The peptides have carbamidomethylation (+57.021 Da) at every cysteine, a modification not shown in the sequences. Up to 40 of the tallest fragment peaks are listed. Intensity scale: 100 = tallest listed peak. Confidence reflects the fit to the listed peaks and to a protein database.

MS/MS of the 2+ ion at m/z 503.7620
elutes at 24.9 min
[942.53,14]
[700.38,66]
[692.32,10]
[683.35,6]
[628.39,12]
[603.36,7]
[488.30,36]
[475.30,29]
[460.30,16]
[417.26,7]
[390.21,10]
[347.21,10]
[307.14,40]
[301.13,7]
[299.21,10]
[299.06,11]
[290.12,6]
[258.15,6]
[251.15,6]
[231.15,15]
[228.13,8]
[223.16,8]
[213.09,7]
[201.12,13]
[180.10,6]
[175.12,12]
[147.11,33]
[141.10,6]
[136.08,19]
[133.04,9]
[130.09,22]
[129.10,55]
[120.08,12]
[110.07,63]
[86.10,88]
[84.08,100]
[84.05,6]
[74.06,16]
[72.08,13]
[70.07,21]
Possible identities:
  RIFAPN(deam)CK	99%
PTMs: deamidation on N6; Explained intensity: 62%; Bond coverage: 4 of 7; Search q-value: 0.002; Residues whose order the peaks leave open: R1-F3, P5-N6
Explained peaks: 70.07 = Imm-P, 84.08 = Imm-K-NH3, 86.10 = Imm-L/I, 120.08 = Imm-F, 129.10 = y1-H2O, 130.09 = y1-NH3, 133.04 = Imm-C(cam), 147.11 = y1, 213.09 = internal-PN(deam), 290.12 = y2-NH3, 307.14 = y2, 417.26 = b3, 460.30 = a4, 488.30 = b4, 683.35 = b6-NH3, 700.38 = b6

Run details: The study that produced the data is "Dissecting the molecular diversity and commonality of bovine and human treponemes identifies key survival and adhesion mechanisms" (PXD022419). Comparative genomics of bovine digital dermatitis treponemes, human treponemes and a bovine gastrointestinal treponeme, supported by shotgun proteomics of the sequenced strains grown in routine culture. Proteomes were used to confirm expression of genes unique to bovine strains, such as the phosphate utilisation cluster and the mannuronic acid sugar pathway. Cleaved with trypsin. The instrument was Q Exactive.